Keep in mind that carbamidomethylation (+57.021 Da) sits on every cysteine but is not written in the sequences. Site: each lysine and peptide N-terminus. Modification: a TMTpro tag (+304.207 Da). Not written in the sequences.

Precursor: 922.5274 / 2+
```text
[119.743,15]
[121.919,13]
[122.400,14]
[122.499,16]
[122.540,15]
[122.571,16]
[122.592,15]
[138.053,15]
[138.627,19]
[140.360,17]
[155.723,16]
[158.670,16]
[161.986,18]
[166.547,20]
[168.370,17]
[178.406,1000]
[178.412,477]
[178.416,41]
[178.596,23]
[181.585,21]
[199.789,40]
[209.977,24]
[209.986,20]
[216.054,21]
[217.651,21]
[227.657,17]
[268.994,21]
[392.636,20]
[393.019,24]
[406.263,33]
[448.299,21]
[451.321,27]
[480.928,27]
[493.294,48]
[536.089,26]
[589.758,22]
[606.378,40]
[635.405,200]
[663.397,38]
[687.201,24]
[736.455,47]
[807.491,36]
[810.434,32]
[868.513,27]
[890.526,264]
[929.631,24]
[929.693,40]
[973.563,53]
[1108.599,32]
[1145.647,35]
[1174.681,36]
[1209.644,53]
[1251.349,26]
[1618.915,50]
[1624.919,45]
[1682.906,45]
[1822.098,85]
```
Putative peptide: TSLGM[Oxidation]VQATPSK - 99%
Modified residues: oxidation on M5; Monoisotopic mass: 1843.0370 Da; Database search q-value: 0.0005; Protein match: Mitotic checkpoint serine/threonine-protein kinase BUB1 (BUB1, O43683); Residues: 444-455; Species: Homo sapiens; Termini: one end was not made by the enzyme; Order not shown by the fragments: V6-Q7, P10-S11
Peak assignments: b(1) (406.263) | y(1) (451.321) | b(2) (493.294) | b(3) (606.378) | y(3) (635.405) | b(4) (663.397) | y(4) (736.455) | y(5) (807.491) | b(5) (810.434) | parent-CH4SO(2+) (890.526) | b(7)-CH4SO (973.563) | b(8) (1108.599) | b(9)-CH4SO (1145.647) | y(9)-CH4SO (1174.681) | b(9) (1209.644)

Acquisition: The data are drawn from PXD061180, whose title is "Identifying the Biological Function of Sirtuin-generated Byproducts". In terms of species, the sample is from Homo sapiens. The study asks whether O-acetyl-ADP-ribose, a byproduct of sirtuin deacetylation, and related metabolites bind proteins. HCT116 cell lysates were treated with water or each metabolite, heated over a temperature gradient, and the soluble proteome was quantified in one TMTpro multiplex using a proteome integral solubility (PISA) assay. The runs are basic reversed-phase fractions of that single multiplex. Experimental condition: strain: HCT116; material: cell lysate; extract: soluble fraction after 48-58 °C heat gradient; multiplexed treatments: water control, O-acetyl-ADP-ribose, ADP-ribose, nicotinamide, NAD, AMP (1 mM each). The sample was digested using trypsin. The measurements used Orbitrap Fusion Lumos as the mass spectrometer and HCD for fragmentation.